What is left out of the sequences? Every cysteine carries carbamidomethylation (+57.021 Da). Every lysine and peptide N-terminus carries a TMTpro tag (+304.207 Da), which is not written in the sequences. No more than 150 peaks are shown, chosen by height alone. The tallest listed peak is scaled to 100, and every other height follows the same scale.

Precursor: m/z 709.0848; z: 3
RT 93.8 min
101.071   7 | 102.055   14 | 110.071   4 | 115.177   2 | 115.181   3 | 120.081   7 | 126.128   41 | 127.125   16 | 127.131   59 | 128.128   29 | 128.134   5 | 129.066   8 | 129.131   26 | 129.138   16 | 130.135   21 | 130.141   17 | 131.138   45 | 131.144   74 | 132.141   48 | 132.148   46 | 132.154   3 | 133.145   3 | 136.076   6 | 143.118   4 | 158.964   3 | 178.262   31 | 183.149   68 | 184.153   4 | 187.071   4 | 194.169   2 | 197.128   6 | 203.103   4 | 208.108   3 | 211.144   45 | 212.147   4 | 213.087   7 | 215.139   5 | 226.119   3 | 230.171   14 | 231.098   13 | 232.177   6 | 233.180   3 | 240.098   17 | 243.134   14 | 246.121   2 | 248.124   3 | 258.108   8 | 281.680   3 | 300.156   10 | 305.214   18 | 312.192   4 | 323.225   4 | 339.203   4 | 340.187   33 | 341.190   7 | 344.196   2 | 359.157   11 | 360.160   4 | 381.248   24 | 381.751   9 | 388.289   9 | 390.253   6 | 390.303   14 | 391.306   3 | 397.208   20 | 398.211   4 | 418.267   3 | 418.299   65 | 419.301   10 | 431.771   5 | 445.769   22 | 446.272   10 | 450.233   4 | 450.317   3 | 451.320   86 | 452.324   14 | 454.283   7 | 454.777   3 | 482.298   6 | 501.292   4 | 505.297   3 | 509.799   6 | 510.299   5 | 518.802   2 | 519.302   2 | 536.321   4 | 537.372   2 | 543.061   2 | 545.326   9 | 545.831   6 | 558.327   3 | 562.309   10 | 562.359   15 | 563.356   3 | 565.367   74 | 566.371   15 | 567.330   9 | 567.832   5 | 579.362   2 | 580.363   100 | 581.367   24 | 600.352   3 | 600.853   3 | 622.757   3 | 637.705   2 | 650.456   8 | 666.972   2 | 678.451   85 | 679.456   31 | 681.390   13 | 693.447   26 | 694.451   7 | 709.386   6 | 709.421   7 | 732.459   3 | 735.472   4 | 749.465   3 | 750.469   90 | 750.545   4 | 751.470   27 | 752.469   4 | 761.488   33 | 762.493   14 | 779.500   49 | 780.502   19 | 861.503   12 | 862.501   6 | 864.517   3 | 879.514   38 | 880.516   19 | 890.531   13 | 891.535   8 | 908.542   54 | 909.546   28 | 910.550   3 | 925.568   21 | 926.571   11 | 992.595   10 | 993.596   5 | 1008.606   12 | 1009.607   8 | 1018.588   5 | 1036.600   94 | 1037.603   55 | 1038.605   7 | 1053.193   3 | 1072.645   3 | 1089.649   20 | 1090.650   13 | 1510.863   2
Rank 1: IFLTEQPLEGLEK
Estimated confidence: high
Mods: only the fixed ones | Chemical formula: C86[13C]14H163N17[15N]4O28 | Monoisotopic mass: 2124.2328 Da | Explained intensity: 84% | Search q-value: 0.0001 | Source protein: Dystrophin (Dmd, P11531) | Observed mass: 2124.233 Da | Order not shown by the fragments: none
Peak assignments:
Imm-Q: 101.071
Imm-E: 102.055
Imm-F: 120.081
tag reporter: 126.128
tag reporter: 127.125
tag reporter: 127.131
tag reporter: 128.128
tag reporter: 128.134
tag reporter: 129.131
tag reporter: 129.138
tag reporter: 130.135
tag reporter: 130.141
tag reporter: 131.138
tag reporter: 131.144
tag reporter: 132.141
tag reporter: 132.148
tag reporter: 132.154
tag reporter: 133.145
internal PL-CO: 183.149
internal PL-CO M+1: 184.153
internal EG: 187.071
internal LT-H2O: 197.128
internal TE-CO: 203.103
internal PL: 211.144
internal PL M+1: 212.147
internal TE-H2O: 213.087
internal LT: 215.139
internal QP: 226.119
internal TE: 231.098
internal EQ-H2O: 240.098
internal LE: 243.134
internal EQ: 258.108
y2-H2O^2+: 281.680
internal LEG: 300.156
tag ion: 305.214
internal QPL: 339.203
internal PLE: 340.187
internal PLE M+1: 341.190
internal TEQ: 359.157
internal TEQ M+1: 360.160
a1: 390.303
a1 M+1: 391.306
internal PLEG: 397.208
internal PLEG M+1: 398.211
b1: 418.299
b1 M+1: 419.301
y1: 451.320
y1 M+1: 452.324
y7-H2O^2+: 536.321
a2: 537.372
y7^2+: 545.326
y7^2+ M+1: 545.831
b2: 565.367
b2 M+1: 566.371
y2: 580.363
y2 M+1: 581.367
y8-H2O^2+: 600.352
y8-H2O^2+ M+1: 600.853
a3: 650.456
b3: 678.451
b3 M+1: 679.456
y3: 693.447
y3 M+1: 694.451
y4-H2O: 732.459
y4: 750.469
y4 M+1: 751.470
y4 M+2: 752.469
b4-H2O: 761.488
b4-H2O M+1: 762.493
b4: 779.500
b4 M+1: 780.502
y5-H2O: 861.503
y5-H2O M+1: 862.501
y5: 879.514
y5 M+1: 880.516
b5-H2O: 890.531
b5-H2O M+1: 891.535
b5: 908.542
b5 M+1: 909.546
b5 M+2: 910.550
y6: 992.595
y6 M+1: 993.596
a6: 1008.606
a6 M+1: 1009.607
b6-H2O: 1018.588
b6: 1036.600
b6 M+1: 1037.603
b6 M+2: 1038.605
y7: 1089.649
y7 M+1: 1090.650

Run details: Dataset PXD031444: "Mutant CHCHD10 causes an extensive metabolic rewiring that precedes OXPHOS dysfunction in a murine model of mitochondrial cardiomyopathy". The sample comes from Mus musculus. Experimental condition: material: heart. Proteolysis was carried out with trypsin. Spectra were acquired by HCD fragmentation; the instrument was Orbitrap Fusion Lumos.